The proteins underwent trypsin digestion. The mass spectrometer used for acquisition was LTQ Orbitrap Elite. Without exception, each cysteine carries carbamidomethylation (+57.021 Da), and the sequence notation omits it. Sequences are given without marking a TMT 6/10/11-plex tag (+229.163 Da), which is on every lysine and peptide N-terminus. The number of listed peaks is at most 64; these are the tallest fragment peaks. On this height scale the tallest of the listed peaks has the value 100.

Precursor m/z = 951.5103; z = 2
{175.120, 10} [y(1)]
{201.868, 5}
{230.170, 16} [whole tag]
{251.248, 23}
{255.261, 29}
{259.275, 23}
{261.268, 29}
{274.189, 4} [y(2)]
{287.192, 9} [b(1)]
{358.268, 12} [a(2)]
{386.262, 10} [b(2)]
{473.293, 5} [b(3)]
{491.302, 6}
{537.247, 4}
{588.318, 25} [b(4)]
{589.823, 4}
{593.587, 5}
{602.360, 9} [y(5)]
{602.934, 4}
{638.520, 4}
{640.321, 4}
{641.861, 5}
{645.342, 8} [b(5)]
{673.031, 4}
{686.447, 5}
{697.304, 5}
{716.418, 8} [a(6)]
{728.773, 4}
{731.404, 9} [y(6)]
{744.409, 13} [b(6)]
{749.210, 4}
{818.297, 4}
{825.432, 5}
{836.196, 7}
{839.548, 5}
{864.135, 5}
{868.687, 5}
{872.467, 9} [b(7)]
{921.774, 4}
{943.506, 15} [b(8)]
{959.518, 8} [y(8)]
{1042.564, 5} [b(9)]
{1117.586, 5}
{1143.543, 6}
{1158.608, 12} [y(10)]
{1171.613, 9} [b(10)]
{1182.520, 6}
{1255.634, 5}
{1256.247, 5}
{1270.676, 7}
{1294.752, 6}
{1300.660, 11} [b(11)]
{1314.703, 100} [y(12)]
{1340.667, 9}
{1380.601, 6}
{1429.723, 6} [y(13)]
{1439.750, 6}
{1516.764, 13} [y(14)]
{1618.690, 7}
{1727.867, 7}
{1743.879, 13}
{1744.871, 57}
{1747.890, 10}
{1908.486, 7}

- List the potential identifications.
  GVSN[Deamidated]GVQAVEEITNVR
Reliability: 99%

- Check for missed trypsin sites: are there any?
  Zero.